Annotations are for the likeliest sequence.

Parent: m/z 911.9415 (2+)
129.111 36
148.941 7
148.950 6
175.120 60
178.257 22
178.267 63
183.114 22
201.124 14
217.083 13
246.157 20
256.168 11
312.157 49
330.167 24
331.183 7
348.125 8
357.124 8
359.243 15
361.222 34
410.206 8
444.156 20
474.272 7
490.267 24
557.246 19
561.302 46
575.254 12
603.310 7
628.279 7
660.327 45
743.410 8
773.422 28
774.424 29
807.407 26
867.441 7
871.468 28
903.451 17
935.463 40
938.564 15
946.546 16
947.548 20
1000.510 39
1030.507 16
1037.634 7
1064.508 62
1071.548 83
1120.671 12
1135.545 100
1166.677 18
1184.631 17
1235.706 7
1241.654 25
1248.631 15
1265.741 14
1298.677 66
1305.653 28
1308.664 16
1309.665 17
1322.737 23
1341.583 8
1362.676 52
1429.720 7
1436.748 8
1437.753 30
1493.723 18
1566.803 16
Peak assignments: y1 = 175.120, y3 = 361.222, y4 = 490.267, y5 = 561.302, y7 = 807.407, y8 = 935.463, y9 = 1064.508, y10 = 1135.545, y11 = 1248.631, y12 = 1305.653, y13 = 1362.676, y14 = 1493.723, b2 = 201.124, b3 = 330.167, b6 = 575.254, y7-64 = 743.410, y8-64 = 871.468, y9-64 = 1000.510, y10-64 = 1071.548, y11-64 = 1184.631, y12-64 = 1241.654, y13-64 = 1298.677, y14-64 = 1429.720, b2-18 = 183.114, b3-18 = 312.157, b6-18 = 557.246, internal SE = 217.083, internal SEM = 348.125
Possible identities:
* ISEMGGLAEQM[+15.9949]VAESVR	99%
Modifications: oxidation on M11 | Molecular formula: C74H127N21O28S2 | Theoretical neutral mass: 1821.8601 Da | Precursor mass error: +4.6 ppm | Intensity explained: 60% | Backbone bonds with an ion: 13 of 16 | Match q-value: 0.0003 | From protein: Phosphate-specific transport system accessory protein PhoU (phoU, Q2KCV4) | Observed mass: 1821.868 Da

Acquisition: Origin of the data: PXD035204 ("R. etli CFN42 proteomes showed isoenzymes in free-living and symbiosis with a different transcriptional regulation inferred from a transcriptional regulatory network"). Species of origin: Rhizobium etli CFN 42. Sample conditions: strain: CFN42; material: bacteroids from root nodules; setting: symbiosis with Phaseolus vulgaris; time: 18 days post-inoculation. The protein sample was treated with trypsin for digestion. Fragmentation by HCD; spectra measured on LTQ.